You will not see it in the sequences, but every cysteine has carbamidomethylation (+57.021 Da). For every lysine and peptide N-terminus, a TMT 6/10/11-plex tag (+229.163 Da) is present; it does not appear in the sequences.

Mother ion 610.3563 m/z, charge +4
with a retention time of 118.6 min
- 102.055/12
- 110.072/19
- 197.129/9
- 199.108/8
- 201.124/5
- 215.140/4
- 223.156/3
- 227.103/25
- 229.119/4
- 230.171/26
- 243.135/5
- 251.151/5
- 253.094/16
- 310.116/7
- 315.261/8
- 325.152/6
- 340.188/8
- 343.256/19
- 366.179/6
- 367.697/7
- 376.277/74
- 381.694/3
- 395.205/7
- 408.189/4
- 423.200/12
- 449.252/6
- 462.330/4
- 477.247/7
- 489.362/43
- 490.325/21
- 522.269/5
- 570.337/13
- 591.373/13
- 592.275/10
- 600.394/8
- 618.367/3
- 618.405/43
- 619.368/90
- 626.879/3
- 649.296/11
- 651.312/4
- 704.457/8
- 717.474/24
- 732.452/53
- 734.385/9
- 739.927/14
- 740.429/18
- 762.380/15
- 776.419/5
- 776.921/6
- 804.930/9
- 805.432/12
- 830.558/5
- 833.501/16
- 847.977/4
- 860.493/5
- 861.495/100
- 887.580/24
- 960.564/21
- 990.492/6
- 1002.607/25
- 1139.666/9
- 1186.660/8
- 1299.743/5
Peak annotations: [(861.495, "b5"), (619.368, "b3"), (376.277, "y1"), (732.452, "b4"), (618.405, "y3"), (489.362, "y2"), (230.171, "intact tag"), (1002.607, "y7"), (227.103, "internal PE"), (887.580, "y6"), (717.474, "y4"), (960.564, "b6"), (490.325, "b2"), (110.072, "imm(H)"), (343.256, "b1"), (740.429, "y11^2+ isotope"), (833.501, "a5"), (253.094, "internal HD"), (739.927, "y11^2+"), (570.337, "y8^2+"), (591.373, "a3"), (102.055, "imm(E)"), (805.432, "b12^2+ isotope"), (423.200, "internal IHDG"), (649.296, "internal PEIHDG"), (592.275, "internal PEIHD"), (1139.666, "y8"), (197.129, "internal VP"), (804.930, "b12^2+"), (340.188, "internal PEI"), (704.457, "a4"), (600.394, "y3-18"), (1186.660, "b8"), (315.261, "a1"), (199.108, "internal PE-28"), (310.116, "internal HDG"), (477.247, "internal PEIH"), (776.921, "b11^2+ isotope"), (366.179, "internal IHD"), (830.558, "y5"), (251.151, "internal IH"), (201.124, "internal EV-28"), (1299.743, "b9"), (243.135, "internal EL"), (776.419, "b11^2+"), (215.140, "internal EL-28"), (229.119, "internal EV"), (462.330, "a2"), (626.879, "y9^2+"), (618.367, "y9-17^2+"), (223.156, "internal IH-28")]
Candidates, best first:
1. LFELEVPEIHDGLVEIK	confident, 99%
Modifications: only the fixed ones
Precursor error: +3.6 ppm
Matched intensity: 92%
Bond coverage: 15 of 16
Source protein: Transcription termination/antitermination protein NusA (nusA, B8FR09)
Protein positions: 207-223
Residues whose order the peaks leave open: P7-E8

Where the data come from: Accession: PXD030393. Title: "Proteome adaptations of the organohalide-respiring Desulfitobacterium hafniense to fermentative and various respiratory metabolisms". Species: Desulfitobacterium hafniense DCB-2. Sample details: strain: DCB-2; material: cells; extract: OFF-Gel peptide fraction; fraction: 01. The protease here was trypsin. How were the spectra acquired? On Orbitrap Fusion Lumos, using HCD.